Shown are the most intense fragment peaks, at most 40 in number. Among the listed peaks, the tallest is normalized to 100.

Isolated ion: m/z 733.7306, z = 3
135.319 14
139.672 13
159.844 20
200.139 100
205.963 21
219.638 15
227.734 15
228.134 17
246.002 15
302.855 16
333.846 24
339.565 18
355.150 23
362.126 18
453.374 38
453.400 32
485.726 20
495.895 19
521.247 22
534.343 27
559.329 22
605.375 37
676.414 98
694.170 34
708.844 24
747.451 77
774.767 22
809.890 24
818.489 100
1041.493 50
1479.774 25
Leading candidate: NIPGSDVAAETAAALAAAAIVFR [highly likely, 90%]
Monoisotopic mass: 2198.1695 Da; Precursor mass error: +0.2 ppm; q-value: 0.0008
Assigned peaks: y4 (534.343) | y5 (605.375) | y6 (676.414) | y7 (747.451) | y8 (818.489) | b2 (228.134) | a2 (200.139)

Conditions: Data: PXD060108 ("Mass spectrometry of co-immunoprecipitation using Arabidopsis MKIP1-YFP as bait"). The analysed material came from Arabidopsis thaliana. Experimental condition: strain: Col-0; extract: anti-YFP co-immunoprecipitate. Proteins were subjected to digestion with trypsin. Tandem mass spectra were obtained on Q Exactive. Fragment m/z values are singly charged equivalents where a charge could be assigned, and as recorded otherwise.